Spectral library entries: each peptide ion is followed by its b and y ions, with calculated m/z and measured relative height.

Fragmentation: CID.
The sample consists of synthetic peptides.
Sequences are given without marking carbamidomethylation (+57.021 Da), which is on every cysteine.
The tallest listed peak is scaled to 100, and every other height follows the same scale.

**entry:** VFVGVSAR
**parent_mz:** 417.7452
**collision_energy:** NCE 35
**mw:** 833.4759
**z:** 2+
175.119(6.0%) = y1
246.156(3.0%) = y2
247.144(56.0%) = b2
294.677(5.0%) = y6^2
333.188(15.0%) = y3
346.213(21.0%) = b3
368.211(3.0%) = y7^2
403.234(9.0%) = b4
432.257(8.0%) = y4
489.278(52.0%) = y5
502.302(10.0%) = b5
588.346(100.0%) = y6
589.334(28.0%) = b6
660.372(4.0%) = b7
735.415(3.0%) = y7

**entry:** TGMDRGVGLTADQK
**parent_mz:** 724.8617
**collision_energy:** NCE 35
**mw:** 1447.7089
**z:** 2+
275.171(21.4%) = y2
359.171(4.8%) = b7^2
366.698(4.8%) = y7^2
387.682(7.1%) = b8^2
390.198(7.1%) = y3
405.144(2.4%) = b4
416.232(11.9%) = y8^2
444.743(7.1%) = y9^2
461.235(7.1%) = y4
494.748(11.9%) = b10^2
522.793(19.0%) = y10^2
530.266(7.1%) = b11^2
561.245(28.6%) = b5
562.283(21.4%) = y5
580.307(19.0%) = y11^2
587.780(14.3%) = b12^2
618.266(14.3%) = b6
645.827(11.9%) = y12^2
651.809(54.8%) = b13^2
674.338(7.1%) = y13^2
675.367(19.0%) = y6
717.335(21.4%) = b7
732.389(4.8%) = y7
774.356(7.1%) = b8
831.457(16.7%) = y8
887.440(21.4%) = b9
888.479(23.8%) = y9
988.488(9.5%) = b10
1044.580(4.8%) = y10
1059.525(11.9%) = b11
1174.552(100.0%) = b12
1302.611(19.0%) = b13

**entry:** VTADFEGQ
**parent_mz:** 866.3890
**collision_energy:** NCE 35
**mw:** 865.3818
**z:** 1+
333.140(2.0%) = y3
387.187(3.0%) = b4
480.209(15.0%) = y4
534.256(20.0%) = b5
595.236(11.0%) = y5
663.298(100.0%) = b6
666.273(31.0%) = y6
720.320(58.0%) = b7
767.321(4.0%) = y7

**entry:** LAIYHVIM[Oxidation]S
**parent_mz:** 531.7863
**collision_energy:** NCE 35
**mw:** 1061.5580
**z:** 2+
185.128(12.0%) = b2
253.085(25.0%) = y2
298.213(6.0%) = b3
366.169(7.0%) = y3
383.184(10.0%) = y6^2
405.747(4.0%) = b7^2
439.726(11.0%) = y7^2
461.276(2.0%) = b4
465.238(39.0%) = y4
475.244(9.0%) = y8^2
479.265(100.0%) = b8^2
598.335(4.0%) = b5
602.297(6.0%) = y5
697.403(9.0%) = b6
765.360(16.0%) = y6
810.487(47.0%) = b7
878.444(32.0%) = y7
949.481(4.0%) = y8
957.523(3.0%) = b8

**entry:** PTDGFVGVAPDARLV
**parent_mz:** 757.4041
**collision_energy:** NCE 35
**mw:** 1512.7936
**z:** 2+
314.135(11.0%) = b3
371.156(12.0%) = b4
387.271(4.0%) = y3
449.261(1.0%) = y9^2
458.309(52.0%) = y4
498.795(12.0%) = y10^2
518.225(17.0%) = b5
572.330(11.0%) = y11^2
573.336(9.0%) = y5
600.840(15.0%) = y12^2
617.293(34.0%) = b6
642.323(37.0%) = b13^2
658.354(21.0%) = y13^2
670.388(88.0%) = y6
674.314(11.0%) = b7
698.865(62.0%) = b14^2
708.878(24.0%) = y14^2
741.425(82.0%) = y7
773.383(22.0%) = b8
840.494(21.0%) = y8
844.420(34.0%) = b9
897.515(100.0%) = y9
941.473(7.0%) = b10
996.584(43.0%) = y10
1056.500(22.0%) = b11
1127.537(4.0%) = b12
1143.652(11.0%) = y11
1200.674(7.0%) = y12
1283.638(3.0%) = b13
1315.700(5.0%) = y13
1396.722(1.0%) = b14
1416.748(2.0%) = y14

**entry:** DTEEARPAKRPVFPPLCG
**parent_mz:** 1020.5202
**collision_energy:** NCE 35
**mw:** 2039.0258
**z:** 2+
446.207(3.0%) = y4
543.260(17.0%) = y5
577.799(1.0%) = b10^2
690.328(2.0%) = y6
702.305(6.0%) = b6
749.394(2.0%) = b13^2
783.440(33.0%) = y14^2
789.396(1.0%) = y7
846.447(1.0%) = b15^2
847.962(20.0%) = y15^2
870.395(3.0%) = b8
886.449(3.0%) = y8
902.989(3.0%) = b16^2
912.483(3.0%) = y16^2
963.007(100.0%) = y17^2
983.004(4.0%) = b17^2
998.490(6.0%) = b9
1042.550(3.0%) = y9
1154.591(3.0%) = b10
1170.645(1.0%) = y10
1338.735(24.0%) = y12
1497.781(1.0%) = b13

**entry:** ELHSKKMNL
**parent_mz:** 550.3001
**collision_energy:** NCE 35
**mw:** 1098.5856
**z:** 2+
243.134(3.8%) = b2
246.145(18.9%) = y2
317.191(9.4%) = y5^2
362.211(9.4%) = b6^2
377.185(3.8%) = y3
380.193(30.2%) = b3
427.731(5.7%) = b7^2
429.237(90.6%) = y7^2
467.225(35.8%) = b4
484.753(100.0%) = b8^2
485.779(96.2%) = y8^2
505.280(56.6%) = y4
595.320(3.8%) = b5
633.375(15.1%) = y5
720.407(35.8%) = y6
854.455(5.7%) = b7
857.466(15.1%) = y7
968.498(5.7%) = b8
970.550(1.9%) = y8

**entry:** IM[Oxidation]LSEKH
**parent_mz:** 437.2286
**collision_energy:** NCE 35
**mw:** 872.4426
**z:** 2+
156.077(50.9%) = y1
261.127(33.3%) = b2
284.172(12.3%) = y2
307.169(5.3%) = y5^2
359.694(7.0%) = b6^2
374.211(19.3%) = b3
380.687(52.6%) = y6^2
413.214(5.3%) = y3
461.243(5.3%) = b4
500.246(22.8%) = y4
590.285(22.8%) = b5
613.330(100.0%) = y5
718.380(17.5%) = b6
760.366(8.8%) = y6

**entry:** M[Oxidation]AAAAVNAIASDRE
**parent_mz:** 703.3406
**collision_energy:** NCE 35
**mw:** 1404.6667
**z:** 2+
219.080(6.0%) = b2
290.117(13.0%) = b3
304.162(9.0%) = y2
361.154(14.0%) = b4
419.188(12.0%) = y3
432.191(20.0%) = b5
487.749(2.0%) = y9^2
506.221(69.0%) = y4
523.267(2.0%) = y10^2
531.260(32.0%) = b6
558.786(5.0%) = y11^2
577.258(100.0%) = y5
594.304(8.0%) = y12^2
629.814(33.0%) = b13^2
645.302(12.0%) = b7
690.342(28.0%) = y6
716.340(11.0%) = b8
761.379(29.0%) = y7
829.424(43.0%) = b9
875.422(93.0%) = y8
900.461(33.0%) = b10
974.490(61.0%) = y9
987.493(8.0%) = b11
1045.527(52.0%) = y10
1102.520(6.0%) = b12
1116.564(22.0%) = y11
1187.601(39.0%) = y12

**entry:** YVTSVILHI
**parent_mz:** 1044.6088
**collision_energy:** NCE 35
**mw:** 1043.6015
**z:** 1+
364.187(5.0%) = b3
382.245(12.0%) = y3
495.329(9.0%) = y4
550.287(8.0%) = b5
594.397(3.0%) = y5
663.371(13.0%) = b6
681.429(6.0%) = y6
776.455(13.0%) = b7
782.477(13.0%) = y7
913.514(100.0%) = b8

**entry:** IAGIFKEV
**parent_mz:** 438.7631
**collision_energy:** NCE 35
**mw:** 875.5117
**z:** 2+
185.128(33.0%) = b2
242.150(10.0%) = b3
247.129(1.0%) = y2
315.702(1.0%) = b6^2
346.703(1.0%) = y6^2
355.234(20.0%) = b4
375.224(5.0%) = y3
380.224(6.0%) = b7^2
382.221(2.0%) = y7^2
502.302(3.0%) = b5
522.292(55.0%) = y4
630.397(3.0%) = b6
635.376(5.0%) = y5
692.398(100.0%) = y6
759.440(14.0%) = b7
763.435(17.0%) = y7

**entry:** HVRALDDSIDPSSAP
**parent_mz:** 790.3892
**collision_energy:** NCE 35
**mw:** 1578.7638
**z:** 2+
237.135(2.5%) = b2
361.172(2.5%) = y4
458.225(18.8%) = y5
561.781(6.2%) = b10^2
573.251(2.5%) = y6
577.357(2.5%) = b5
610.307(1.2%) = b11^2
653.823(13.7%) = b12^2
672.326(2.5%) = y13^2
692.384(7.5%) = b6
697.339(16.2%) = b13^2
732.857(100.0%) = b14^2
773.368(52.5%) = y8
807.411(8.8%) = b7
888.395(1.2%) = y9
1007.527(11.2%) = b9
1122.554(68.8%) = b10
1343.644(1.2%) = y13
1464.708(1.2%) = b14

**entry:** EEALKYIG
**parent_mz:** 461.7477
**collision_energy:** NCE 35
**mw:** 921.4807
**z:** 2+
189.123(7.3%) = y2
240.644(5.5%) = y4^2
259.092(7.3%) = b2
297.186(3.6%) = y5^2
330.130(1.8%) = b3
332.705(7.3%) = y6^2
352.187(12.7%) = y3
397.226(30.9%) = y7^2
424.232(16.4%) = b7^2
443.214(16.4%) = b4
480.282(100.0%) = y4
593.366(10.9%) = y5
664.403(16.4%) = y6
734.372(3.6%) = b6

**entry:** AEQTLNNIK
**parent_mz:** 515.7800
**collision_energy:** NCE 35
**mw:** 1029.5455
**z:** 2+
147.113(1.2%) = y1
201.087(22.4%) = b2
260.197(7.1%) = y2
301.187(1.2%) = y5^2
329.146(16.5%) = b3
374.240(14.1%) = y3
415.740(100.0%) = y7^2
430.193(17.7%) = b4
480.261(8.2%) = y8^2
488.283(58.8%) = y4
543.277(21.2%) = b5
601.367(28.2%) = y5
657.320(7.1%) = b6
702.414(56.5%) = y6
771.363(3.5%) = b7
830.473(47.1%) = y7
884.447(11.8%) = b8